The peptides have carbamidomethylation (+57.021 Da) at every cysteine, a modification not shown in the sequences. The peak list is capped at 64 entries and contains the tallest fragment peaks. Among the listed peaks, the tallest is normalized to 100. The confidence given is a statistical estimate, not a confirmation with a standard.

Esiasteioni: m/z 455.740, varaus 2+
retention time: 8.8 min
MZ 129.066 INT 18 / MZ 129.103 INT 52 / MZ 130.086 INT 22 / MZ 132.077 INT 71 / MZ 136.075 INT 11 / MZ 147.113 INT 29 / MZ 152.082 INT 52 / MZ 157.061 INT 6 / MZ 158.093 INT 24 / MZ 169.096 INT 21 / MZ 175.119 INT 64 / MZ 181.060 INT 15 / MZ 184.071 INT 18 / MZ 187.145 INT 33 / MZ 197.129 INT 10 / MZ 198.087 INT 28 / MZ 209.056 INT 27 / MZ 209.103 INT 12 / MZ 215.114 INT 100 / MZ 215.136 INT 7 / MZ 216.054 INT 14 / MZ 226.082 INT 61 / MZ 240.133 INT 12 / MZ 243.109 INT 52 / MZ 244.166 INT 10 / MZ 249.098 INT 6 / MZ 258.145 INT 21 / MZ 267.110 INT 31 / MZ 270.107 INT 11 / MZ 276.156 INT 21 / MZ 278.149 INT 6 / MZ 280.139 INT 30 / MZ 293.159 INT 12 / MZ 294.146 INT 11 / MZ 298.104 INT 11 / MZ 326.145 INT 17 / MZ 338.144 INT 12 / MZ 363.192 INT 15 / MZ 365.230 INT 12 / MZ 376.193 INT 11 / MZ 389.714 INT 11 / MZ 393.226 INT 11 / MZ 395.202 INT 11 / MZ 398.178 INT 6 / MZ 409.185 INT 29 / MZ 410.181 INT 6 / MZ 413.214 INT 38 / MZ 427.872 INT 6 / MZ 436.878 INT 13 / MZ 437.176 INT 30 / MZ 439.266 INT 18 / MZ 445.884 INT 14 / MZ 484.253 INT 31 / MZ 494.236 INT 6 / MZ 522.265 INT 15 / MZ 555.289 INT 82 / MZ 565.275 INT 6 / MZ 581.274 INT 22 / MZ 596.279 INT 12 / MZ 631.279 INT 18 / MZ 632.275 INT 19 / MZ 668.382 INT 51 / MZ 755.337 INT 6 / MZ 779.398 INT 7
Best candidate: NQIAAHEK
Conf.: very strong, 99%
Other contenders: none
Modifications: none | Formula: C38H63N13O13 | Theoretical neutral mass: 909.4668 Da | Explained intensity: 43% | Bond coverage: 6 of 7 | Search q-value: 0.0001 | From protein: Transport and Golgi organization protein 1 homolog (Mia3, Q8BI84) | Position in protein: 1616-1623 | Precursor neutral mass: 909.465 Da | Residues whose order the peaks leave open: N1-Q2
Assigned peaks: 129.10: y1-H2O, 130.09: y1-NH3, 147.11: y1, 215.11: a2, 226.08: b2-NH3, 243.11: b2, 258.15: y2-H2O, 276.16: y2, 278.15: y5^2, 280.14: AAH internal, 338.14: AHE internal, 389.71: y7-H2O^2, 393.23: IAAH internal, 395.20: y3-H2O, 409.19: AAHE internal, 413.21: y3, 484.25: y4, 555.29: y5, 779.40: y7-NH3

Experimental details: Origin (species): Mus musculus. Experimental condition: material: prostate; treatment: untreated; time: 8 weeks. Peptides were generated by digestion with trypsin. Acquired on Q Exactive with HCD.